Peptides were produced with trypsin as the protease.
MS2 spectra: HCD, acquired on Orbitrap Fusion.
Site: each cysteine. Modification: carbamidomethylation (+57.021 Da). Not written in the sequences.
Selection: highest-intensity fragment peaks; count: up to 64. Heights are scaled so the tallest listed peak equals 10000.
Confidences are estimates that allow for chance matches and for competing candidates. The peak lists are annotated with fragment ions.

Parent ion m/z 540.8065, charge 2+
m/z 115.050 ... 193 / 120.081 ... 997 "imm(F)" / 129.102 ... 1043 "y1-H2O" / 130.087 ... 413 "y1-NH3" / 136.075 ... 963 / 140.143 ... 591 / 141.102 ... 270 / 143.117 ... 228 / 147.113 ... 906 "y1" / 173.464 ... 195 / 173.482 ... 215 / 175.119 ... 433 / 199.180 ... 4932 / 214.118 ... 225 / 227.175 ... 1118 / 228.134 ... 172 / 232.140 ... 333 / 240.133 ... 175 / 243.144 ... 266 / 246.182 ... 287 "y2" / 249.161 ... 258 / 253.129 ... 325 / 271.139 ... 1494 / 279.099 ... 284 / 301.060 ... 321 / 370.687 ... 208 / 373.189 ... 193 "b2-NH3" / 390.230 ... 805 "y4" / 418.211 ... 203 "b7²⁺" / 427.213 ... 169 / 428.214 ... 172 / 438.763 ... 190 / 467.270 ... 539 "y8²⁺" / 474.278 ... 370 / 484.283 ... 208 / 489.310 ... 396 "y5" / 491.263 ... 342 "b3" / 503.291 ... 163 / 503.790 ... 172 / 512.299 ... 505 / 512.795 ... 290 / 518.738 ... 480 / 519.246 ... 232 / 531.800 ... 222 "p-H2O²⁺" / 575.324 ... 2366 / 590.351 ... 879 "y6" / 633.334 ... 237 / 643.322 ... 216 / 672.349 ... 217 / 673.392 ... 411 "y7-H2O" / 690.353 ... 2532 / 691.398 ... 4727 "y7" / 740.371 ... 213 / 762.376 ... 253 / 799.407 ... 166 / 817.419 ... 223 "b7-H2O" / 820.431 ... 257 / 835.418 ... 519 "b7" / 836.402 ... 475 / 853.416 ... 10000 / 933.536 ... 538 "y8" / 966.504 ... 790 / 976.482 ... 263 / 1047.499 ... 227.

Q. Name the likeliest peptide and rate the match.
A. FK[GG]TTVGSVK - 99%

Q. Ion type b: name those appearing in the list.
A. b3 and b7.

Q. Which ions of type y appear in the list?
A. y1, y2, y4, y5, y6, y7 and y8.

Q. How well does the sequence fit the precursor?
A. Calculation gives m/z 540.8060, hence an error of +0.9 ppm.